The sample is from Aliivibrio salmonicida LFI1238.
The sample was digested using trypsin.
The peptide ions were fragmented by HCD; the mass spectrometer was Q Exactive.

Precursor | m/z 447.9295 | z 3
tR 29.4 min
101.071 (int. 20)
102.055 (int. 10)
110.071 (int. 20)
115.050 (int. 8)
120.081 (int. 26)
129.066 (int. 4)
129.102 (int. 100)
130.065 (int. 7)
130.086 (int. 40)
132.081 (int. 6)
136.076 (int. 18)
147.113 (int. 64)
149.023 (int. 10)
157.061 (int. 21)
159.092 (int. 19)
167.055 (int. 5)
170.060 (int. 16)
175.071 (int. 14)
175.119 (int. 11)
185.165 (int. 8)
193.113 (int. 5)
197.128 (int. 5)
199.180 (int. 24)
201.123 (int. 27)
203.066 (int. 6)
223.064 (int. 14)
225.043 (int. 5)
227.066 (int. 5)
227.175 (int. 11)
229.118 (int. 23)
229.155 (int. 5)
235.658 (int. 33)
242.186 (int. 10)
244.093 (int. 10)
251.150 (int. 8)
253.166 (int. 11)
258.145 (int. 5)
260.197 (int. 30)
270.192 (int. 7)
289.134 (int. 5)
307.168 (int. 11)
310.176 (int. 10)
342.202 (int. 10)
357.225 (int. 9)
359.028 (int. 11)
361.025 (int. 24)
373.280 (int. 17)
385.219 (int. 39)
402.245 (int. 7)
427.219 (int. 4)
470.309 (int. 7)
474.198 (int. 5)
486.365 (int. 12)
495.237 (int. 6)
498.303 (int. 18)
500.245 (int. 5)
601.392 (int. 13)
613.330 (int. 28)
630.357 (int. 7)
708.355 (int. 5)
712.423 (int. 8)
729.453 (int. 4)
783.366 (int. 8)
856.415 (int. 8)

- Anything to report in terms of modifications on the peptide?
  No, none to report.

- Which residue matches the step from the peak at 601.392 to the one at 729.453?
  The step is 128.061; glutamine (Q) has residue mass 128.059 and matches it.

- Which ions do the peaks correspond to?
  y1 +K = 147.113, y2 +I = 260.197, y3 +L = 373.280, y4 +L = 486.365, y5 +D = 601.392, y6 +Q = 729.453, b2 +LR = 270.192, b3 +D = 385.219, b3^2 = 193.113, b4 +I = 498.303, b5 +D = 613.330, b5^2 = 307.168, b7 +QD = 856.415, y1-H2O = 129.102, y1-NH3 = 130.086, y2-H2O = 242.186, y6-NH3 = 712.423, b2-NH3 = 253.166, a3 = 357.225, a4 = 470.309, int(DLL) = 342.202, int(RDID) = 500.245, immonium Q = 101.071

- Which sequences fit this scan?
  LRDIDQDLLIK (near certain)

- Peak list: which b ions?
  b2, b3, b4, b5 and b7.

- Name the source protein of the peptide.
  PilZ domain-containing protein (VSAL_II0695, B6ERW5), residues 159 to 169.

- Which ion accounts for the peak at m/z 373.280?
  Identity of m/z 373.280: y3 - the last 3 residues (LIK), charge 1+.

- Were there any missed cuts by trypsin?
  1; cleavage was missed after R2.